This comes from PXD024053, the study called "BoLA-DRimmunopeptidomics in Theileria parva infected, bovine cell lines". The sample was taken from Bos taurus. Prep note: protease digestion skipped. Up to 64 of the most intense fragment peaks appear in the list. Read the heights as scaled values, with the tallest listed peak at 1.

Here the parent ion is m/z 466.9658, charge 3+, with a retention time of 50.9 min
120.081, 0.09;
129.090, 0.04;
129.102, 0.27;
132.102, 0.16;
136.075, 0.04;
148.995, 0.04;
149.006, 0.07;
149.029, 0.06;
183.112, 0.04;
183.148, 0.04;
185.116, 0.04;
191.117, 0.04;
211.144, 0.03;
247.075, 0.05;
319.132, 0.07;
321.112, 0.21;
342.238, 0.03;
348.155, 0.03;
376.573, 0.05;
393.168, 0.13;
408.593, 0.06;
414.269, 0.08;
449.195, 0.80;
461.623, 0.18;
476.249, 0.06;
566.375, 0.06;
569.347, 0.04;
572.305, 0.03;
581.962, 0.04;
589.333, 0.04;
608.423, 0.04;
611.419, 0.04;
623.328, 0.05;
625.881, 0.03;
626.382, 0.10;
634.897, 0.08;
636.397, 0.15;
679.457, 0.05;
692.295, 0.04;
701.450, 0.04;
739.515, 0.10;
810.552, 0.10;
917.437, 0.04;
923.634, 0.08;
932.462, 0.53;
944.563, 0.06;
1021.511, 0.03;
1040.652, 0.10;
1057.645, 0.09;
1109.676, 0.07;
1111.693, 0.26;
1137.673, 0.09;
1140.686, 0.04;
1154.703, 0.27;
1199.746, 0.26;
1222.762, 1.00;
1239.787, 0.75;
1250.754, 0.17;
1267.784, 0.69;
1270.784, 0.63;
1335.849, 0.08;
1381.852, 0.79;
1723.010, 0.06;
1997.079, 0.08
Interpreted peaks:
- y1, 132.102
- y3, 342.238
- y5, 611.419
- y6, 739.515
- y7, 810.552
- y8, 923.634
- y10, 1199.746
- y11, 1270.784
- b4, 476.249
- b5, 589.333
- b8, 944.563
- b9, 1057.645
- b10, 1154.703
- b11, 1267.784
- b2-NH3, 183.112
- b5-NH3, 572.305
- b10-NH3, 1137.673
- b11-NH3, 1250.754
- b11-NH3²⁺, 625.881
- a11, 1239.787
- internal-AFE, 348.155
- F immonium, 120.081
Interpretation: KAFEIAKRIPII - 99%
Modified residues: none
Molecular formula: C67H115N17O15
Calculated mass: 1397.8759 Da
Share of listed intensity explained: 39%
Bonds covered: 10 of 11
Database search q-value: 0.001
Observed mass: 1397.876 Da
Order taken from the database: F3-E4